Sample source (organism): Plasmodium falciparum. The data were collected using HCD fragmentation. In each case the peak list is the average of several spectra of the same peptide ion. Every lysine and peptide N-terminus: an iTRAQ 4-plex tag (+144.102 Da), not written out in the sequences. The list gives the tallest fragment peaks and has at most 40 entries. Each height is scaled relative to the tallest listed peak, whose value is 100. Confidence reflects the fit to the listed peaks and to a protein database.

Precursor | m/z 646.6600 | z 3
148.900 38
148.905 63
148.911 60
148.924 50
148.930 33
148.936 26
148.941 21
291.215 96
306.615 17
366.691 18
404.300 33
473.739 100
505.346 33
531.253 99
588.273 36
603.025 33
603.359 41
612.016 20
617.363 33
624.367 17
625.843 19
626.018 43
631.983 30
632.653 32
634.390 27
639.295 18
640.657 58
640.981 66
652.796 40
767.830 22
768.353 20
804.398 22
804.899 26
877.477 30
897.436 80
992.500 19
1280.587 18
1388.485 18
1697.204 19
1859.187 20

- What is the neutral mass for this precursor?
  Subtract 1.00728 from the m/z and multiply the result by 3: 1936.958 Da.

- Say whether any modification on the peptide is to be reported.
  No.

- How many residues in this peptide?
  15 residues in total.

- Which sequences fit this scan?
  GETSGRVDDNEETIK
Confidence: 99%

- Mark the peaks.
  291.215: y1, 366.691: b6(2+), 404.300: y2, 473.739: b8(2+), 505.346: y3, 531.253: b9(2+), 588.273: b10(2+), 617.363: y4-17, 634.390: y4, 640.657: parent-18(3+), 640.981: parent-17(3+), 652.796: b11(2+), 804.398: y13(2+), 804.899: y13(2+)+i, 877.477: y6, 992.500: y7

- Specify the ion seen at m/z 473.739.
  For m/z 473.739, the assignment is b8(2+): the first 8 residues (GETSGRVD), charge 2+.

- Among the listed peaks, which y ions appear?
  y1, y2, y3, y4, y6, y7 and y13.